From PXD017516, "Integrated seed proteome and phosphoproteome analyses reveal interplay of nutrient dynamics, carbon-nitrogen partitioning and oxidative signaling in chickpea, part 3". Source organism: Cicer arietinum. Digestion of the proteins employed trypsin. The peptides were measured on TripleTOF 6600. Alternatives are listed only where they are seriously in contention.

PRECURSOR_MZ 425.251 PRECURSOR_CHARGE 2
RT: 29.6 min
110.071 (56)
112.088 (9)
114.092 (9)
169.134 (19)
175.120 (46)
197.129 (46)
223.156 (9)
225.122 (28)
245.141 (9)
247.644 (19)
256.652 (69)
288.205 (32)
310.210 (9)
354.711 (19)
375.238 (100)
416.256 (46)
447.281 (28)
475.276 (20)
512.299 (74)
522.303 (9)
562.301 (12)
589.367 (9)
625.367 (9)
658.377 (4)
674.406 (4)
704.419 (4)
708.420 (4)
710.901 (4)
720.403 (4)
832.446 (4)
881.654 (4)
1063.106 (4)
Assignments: 175.120 y1, 375.238 y3, 512.299 y4, 256.652 y4^2, 225.122 b2, 475.276 b4, 247.644 y4-18^2, 197.129 a2, 310.210 a3, 110.071 Imm-H, 112.088 Imm-R-17
Proposed sequence: (pyro)-QLLHLSR
How sure: 60%
Could also be: (pyro)-QLLHSLR (25%)
The peaks leave doubt about the order of one residue pair.
Neutral mass: 848.487 Da